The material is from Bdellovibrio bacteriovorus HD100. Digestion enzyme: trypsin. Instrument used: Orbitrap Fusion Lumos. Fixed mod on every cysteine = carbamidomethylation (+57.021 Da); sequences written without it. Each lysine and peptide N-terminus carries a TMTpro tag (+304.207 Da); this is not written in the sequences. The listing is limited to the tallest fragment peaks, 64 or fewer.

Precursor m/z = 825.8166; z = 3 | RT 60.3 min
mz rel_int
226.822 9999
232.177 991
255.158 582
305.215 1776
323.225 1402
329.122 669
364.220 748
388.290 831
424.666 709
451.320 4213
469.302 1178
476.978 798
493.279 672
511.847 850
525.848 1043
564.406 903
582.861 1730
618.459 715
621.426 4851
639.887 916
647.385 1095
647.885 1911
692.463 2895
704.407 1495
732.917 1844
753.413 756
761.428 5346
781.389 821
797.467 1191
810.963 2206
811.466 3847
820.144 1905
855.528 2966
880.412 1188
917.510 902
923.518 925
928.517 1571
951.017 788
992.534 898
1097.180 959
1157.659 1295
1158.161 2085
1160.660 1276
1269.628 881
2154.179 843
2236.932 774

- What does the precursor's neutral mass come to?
  2474.428 Da, i.e. (m/z − 1.00728) × 3.

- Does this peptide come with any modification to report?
  No, none to report.

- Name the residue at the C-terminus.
  Lysine, symbol K.

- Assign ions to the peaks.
  - y1, 451.320
- y2, 564.406
- y3, 621.426
- y4, 692.463
- y5, 855.528
- b3++, 469.302
- b4++, 525.848
- b5++, 582.861
- b6++, 647.385
- b7++, 704.407
- b8++, 732.917
- b9++, 761.428
- b10++, 810.963
- precursor-NH3+++, 820.144
- cleaved tag, 305.215
- b10++ 13C, 811.466

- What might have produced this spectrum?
  KAEINENGGVYAGLK
Conf.: secure